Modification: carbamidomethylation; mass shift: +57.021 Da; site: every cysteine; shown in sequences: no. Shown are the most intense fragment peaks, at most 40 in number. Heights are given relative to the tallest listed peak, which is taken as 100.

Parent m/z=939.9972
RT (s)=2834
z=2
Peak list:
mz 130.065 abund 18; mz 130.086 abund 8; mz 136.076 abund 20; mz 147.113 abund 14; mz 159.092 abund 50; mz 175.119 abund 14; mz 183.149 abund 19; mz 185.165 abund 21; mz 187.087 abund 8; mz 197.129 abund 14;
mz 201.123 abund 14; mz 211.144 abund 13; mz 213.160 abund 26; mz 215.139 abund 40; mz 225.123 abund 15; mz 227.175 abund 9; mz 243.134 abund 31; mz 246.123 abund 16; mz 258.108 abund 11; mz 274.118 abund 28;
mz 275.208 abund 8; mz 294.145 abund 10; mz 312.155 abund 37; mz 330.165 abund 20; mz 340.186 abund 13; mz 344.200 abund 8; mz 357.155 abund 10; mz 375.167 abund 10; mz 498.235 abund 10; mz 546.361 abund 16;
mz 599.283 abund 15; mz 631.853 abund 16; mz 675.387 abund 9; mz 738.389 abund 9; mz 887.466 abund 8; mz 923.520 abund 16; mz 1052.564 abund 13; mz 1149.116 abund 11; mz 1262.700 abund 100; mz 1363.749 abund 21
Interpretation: ELSWTPLETFETGLKK 99%
PTMs: none
Mass error: +1.3 ppm
Share of listed intensity explained: 74%
Backbone bonds with an ion: 9 of 15
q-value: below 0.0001
Species: Aliivibrio salmonicida
Measured neutral mass: 1877.980 Da
Assignments:
130.086	y1-17
147.113	y1
159.092	imm. W
183.149	internal-PL-28
201.123	internal-LS
211.144	internal-PL
215.139	a2
225.123	b2-18
243.134	b2
246.123	internal-SW-28
274.118	internal-SW
275.208	y2
312.155	b3-18
330.165	b3
340.186	internal-PLE
357.155	internal-SWT-18
375.167	internal-SWT
498.235	b4-18
546.361	y5
599.283	b5-18
631.853	y11^2
923.520	y8
1052.564	y9
1262.700	y11
1363.749	y12

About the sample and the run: The sample analysed here came from Aliivibrio salmonicida LFI1238. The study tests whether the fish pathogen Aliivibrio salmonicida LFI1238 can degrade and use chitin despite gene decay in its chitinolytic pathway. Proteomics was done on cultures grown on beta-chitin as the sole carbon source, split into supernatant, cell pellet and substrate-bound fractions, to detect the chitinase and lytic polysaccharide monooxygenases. Experimental condition: strain: LFI1238; medium: minimal medium with 1% beta-chitin as sole carbon source; time: mid-exponential phase. Enzyme: trypsin. Tandem mass spectra were obtained on Q Exactive by means of HCD fragmentation.